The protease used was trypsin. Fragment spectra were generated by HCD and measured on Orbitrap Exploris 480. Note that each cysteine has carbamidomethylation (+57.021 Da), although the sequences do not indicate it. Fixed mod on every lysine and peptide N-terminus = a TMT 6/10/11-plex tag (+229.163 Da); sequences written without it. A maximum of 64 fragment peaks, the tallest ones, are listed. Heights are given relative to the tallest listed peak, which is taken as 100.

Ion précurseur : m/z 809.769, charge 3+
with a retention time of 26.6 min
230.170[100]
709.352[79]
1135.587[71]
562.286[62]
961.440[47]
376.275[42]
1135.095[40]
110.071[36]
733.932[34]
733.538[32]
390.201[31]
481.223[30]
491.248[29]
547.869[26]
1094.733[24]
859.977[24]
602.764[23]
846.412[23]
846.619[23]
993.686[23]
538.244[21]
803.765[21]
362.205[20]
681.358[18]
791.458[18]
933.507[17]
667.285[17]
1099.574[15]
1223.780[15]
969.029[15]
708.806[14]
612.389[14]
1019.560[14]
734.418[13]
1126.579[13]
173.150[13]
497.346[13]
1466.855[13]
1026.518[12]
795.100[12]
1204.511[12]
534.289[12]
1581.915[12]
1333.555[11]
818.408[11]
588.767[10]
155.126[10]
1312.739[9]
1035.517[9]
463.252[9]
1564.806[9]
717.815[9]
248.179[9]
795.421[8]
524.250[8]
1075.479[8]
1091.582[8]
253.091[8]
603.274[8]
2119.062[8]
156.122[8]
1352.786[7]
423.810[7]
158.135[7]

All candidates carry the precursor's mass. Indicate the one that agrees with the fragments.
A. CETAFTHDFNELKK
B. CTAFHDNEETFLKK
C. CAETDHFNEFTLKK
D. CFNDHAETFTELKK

Choose B, CTAFHDNEETFLKK. Matched b and y ions: 7 for A, 31 for B, 15 for C and 11 for D.

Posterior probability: 0.99
Assignments: intact tag at 230.17 | b4 at 709.35 | b3 at 562.29 | b6 at 961.44 | y1 at 376.28 | imm H at 110.07 | y8^2 at 733.93 | y2 at 733.54 | b1 at 390.20 | b6^2 at 481.22 | b2 at 491.25 | y5^2 at 547.87 | y5 at 1094.73 | y10^2 at 859.98 | b8^2 at 602.76 | b5 at 846.41 | y3 at 846.62 | y4 at 993.69 | b7^2 at 538.24 | p-H2O^3 at 803.77 | a1 at 362.21 | a4 at 681.36 | y11^2 at 933.51 | b9^2 at 667.29 | y6 at 1223.78 | y12^2 at 969.03 | b10-H2O^2 at 708.81 | y6^2 at 612.39 | y13^2 at 1019.56 | y4^2 at 497.35 | y8 at 1466.86 | b13^2 at 1026.52 | b8 at 1204.51 | a3 at 534.29 | b9 at 1333.56 | a2 at 463.25 | b10^2 at 717.82 | b7 at 1075.48 | int. HD at 253.09 | y3^2 at 423.81